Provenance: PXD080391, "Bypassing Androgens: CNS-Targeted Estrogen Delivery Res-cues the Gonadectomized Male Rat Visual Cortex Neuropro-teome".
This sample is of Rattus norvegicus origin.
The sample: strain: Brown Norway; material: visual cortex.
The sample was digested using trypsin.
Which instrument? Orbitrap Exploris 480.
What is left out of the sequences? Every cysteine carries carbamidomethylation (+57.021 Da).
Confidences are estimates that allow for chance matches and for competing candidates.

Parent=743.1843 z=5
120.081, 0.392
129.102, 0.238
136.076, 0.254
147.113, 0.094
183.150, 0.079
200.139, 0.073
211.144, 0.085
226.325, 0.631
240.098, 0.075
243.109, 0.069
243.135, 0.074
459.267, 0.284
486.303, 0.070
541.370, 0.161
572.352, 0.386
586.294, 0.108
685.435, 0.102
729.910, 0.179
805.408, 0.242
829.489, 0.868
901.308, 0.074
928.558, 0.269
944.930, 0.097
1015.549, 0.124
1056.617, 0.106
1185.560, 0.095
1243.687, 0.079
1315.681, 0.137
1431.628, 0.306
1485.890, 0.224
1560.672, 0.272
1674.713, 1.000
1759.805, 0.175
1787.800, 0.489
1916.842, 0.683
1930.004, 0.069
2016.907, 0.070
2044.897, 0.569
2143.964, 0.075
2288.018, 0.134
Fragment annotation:
- imm(F), 120.081
- y1-H2O, 129.102
- imm(Y), 136.076
- y1, 147.113
- y5, 541.370
- b7, 805.408
- b9, 1015.549
- y17, 1930.004
ID: KLGTEEFPLIDQTFYPNHKEMLSSTTYPVVVK
Match confidence: toss-up
Not ruled out: none in contention
Apparently also in the isolation window: RVTNDARENEMDENLEQVSGIIGNLR [z=4] - y4 459.267, y5 572.352, b5 586.294, y6 685.435, y8 829.489, y9 928.558, y10 1056.617, b10 1185.560, b12 1431.628, b13 1560.672, b14 1674.713, b15 1787.800, b16 1916.842, b17 2044.897, b18 2143.964, b20 2288.018